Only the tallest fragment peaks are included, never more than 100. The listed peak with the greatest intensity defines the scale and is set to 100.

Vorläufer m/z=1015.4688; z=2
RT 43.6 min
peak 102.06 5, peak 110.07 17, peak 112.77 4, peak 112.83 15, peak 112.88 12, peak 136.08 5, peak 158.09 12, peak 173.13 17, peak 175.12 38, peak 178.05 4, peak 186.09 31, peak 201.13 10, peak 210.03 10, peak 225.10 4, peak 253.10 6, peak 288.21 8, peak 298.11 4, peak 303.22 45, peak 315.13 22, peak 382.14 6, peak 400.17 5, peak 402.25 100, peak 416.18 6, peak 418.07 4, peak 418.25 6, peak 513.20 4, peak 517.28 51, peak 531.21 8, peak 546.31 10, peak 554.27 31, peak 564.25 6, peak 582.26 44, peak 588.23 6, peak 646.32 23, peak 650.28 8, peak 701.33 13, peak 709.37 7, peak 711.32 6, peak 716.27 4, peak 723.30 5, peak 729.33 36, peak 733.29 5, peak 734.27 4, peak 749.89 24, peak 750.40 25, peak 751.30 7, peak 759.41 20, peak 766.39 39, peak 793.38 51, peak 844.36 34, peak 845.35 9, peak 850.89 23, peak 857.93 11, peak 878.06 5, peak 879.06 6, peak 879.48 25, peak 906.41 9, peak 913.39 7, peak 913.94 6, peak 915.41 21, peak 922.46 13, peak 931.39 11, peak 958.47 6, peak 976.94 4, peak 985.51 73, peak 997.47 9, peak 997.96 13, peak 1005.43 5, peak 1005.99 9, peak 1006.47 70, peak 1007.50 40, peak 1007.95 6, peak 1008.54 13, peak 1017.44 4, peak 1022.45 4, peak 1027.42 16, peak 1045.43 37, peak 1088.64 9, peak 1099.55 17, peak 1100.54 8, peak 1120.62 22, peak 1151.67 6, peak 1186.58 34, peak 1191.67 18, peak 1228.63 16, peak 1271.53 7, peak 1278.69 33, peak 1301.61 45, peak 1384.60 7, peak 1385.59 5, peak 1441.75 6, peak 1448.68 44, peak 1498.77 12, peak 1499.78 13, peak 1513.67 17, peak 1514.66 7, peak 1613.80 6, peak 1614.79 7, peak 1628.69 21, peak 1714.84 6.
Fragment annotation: y1 175.12; y2 288.21; y3 402.25; y4 517.28; y5 646.32; y6 759.41; y8 985.51; y9 1099.55; y10 1186.58; y11 1301.61; y12 1448.68; y13^2 793.38; y14^2 850.89; y15^2 915.41; b2 201.13; b5 582.26; b6 729.33; b7 844.36; b8 931.39; b9 1045.43; b11 1271.53; b13 1513.67; b14 1628.69; y1-NH3 158.09; y15-H2O^2 906.41; b5-H2O 564.25; b6-H2O 711.32; b9-H2O 1027.42; a2 173.13; a5 554.27; a6 701.33; a9 1017.44; parent-H2O^2 1006.47; internal DH-CO 225.10; internal DH 253.10; internal EDH 382.14; internal DHF 400.17; Imm-E 102.06; Imm-H 110.07
First choice: SIEDHFDSNPELEN[+0.9840]NLR 0.99
Monoisotopic mass: 2028.9025 Da
Precursor mass error: +10.1 ppm
Matched intensity: 59%
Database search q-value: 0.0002
Measured neutral mass: 2028.923 Da

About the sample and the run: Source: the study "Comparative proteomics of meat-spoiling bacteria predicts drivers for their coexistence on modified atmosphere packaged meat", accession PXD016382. Sample conditions: material: bacterial cells; medium: meat simulation medium; time: exponential growth phase. The protein sample was treated with trypsin for digestion. MS instrument: Q Exactive HF-X | fragmentation: HCD.